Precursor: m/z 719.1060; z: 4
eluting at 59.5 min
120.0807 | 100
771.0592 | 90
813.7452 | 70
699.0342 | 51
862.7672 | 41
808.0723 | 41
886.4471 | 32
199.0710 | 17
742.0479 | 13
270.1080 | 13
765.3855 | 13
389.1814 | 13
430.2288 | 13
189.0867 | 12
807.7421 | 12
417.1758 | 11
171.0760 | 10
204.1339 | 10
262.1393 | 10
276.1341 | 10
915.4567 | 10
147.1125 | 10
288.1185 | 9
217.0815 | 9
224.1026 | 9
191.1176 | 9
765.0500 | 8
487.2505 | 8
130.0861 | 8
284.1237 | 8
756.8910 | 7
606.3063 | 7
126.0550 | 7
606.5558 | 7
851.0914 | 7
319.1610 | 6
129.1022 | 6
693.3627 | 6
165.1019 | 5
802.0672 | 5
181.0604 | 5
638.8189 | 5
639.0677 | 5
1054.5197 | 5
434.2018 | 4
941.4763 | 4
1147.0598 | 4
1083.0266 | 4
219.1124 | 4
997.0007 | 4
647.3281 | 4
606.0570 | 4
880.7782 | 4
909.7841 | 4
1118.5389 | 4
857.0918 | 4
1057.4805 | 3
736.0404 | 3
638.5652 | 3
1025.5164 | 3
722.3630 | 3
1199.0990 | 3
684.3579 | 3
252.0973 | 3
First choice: ESAFQSEPRISESLVRH[+57.0215]ASTSSPADK, probability 0.35
Peaks accounted for:
mz,ion
147.1125,y1
262.1393,y2
430.2288,y4
1057.4805,y10
756.8910,y14 2+
699.0342,y19 3+
742.0479,y20 3+
771.0592,y21 3+
813.7452,y22 3+
862.7672,y23 3+
647.3281,y23 4+
886.4471,y24 3+
915.4567,y25 3+
217.0815,b2
288.1185,b3
606.3063,b16 3+
129.1022,y1-H2O
130.0861,y1-NH3
199.0710,b2-H2O
270.1080,b3-H2O
417.1758,b4-H2O
997.0007,b17-H2O 2+
189.0867,a2
191.1176,int(AF-CO)
219.1124,int(AF)
276.1341,int(FQ)
284.1237,int(PAD)
434.2018,int(SAFQ)
120.0807,imm. F

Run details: The proteins were cleaved with trypsin. Setup: Orbitrap Exploris 480, HCD.